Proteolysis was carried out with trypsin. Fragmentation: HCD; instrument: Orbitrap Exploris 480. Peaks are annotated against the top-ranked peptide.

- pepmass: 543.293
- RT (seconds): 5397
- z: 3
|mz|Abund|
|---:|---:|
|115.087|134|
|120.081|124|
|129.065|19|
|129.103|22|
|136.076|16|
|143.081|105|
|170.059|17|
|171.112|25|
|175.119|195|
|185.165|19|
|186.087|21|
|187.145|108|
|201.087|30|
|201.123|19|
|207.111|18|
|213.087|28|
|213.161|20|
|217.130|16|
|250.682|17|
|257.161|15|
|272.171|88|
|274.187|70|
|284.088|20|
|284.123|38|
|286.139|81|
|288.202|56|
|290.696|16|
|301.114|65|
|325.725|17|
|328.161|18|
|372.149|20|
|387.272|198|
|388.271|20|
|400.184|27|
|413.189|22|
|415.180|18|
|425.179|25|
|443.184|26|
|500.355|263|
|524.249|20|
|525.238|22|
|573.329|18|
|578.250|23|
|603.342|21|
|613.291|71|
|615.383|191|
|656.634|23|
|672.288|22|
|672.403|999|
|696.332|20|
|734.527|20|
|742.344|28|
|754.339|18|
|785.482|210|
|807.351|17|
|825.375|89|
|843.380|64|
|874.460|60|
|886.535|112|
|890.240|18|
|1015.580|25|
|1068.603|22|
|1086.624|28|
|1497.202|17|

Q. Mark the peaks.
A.
ion	m/z
y1	175.12
y2	274.19
y3	387.27
y4	500.36
y4^2+	250.68
y5	615.38
y6	672.40
y7	785.48
y8	886.54
y9	1015.58
y10	1086.62
b2	143.08
b4	328.16
b5	443.18
b7	613.29
b8	742.34
b9	843.38
y2-NH3	257.16
y10-H2O	1068.60
b5-H2O	425.18
b6-H2O	524.25
b9-H2O	825.38
a2	115.09
AG internal	129.07
VA internal	171.11
LV-CO internal	185.17
GQ internal	186.09
AE internal	201.09
LV internal	213.16
DVA internal	286.14
GQD internal	301.11
AGQD internal	372.15
GQDV internal	400.18
DVAE internal	415.18

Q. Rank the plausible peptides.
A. AAGQDVAETLGDILVR, high, 99%

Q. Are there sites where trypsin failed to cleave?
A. Missed cleavages: none.

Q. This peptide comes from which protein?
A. 3-hydroxyacyl-CoA dehydrogenase (Pden_4792, A1BBF9), residues 532 to 547.

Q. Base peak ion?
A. For m/z 672.403, the assignment is y6: the last 6 residues (GDILVR), charge 1+.

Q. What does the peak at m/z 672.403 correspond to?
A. The peak at m/z 672.403 is the ion y6, which here means the last 6 residues (GDILVR), charge 1+.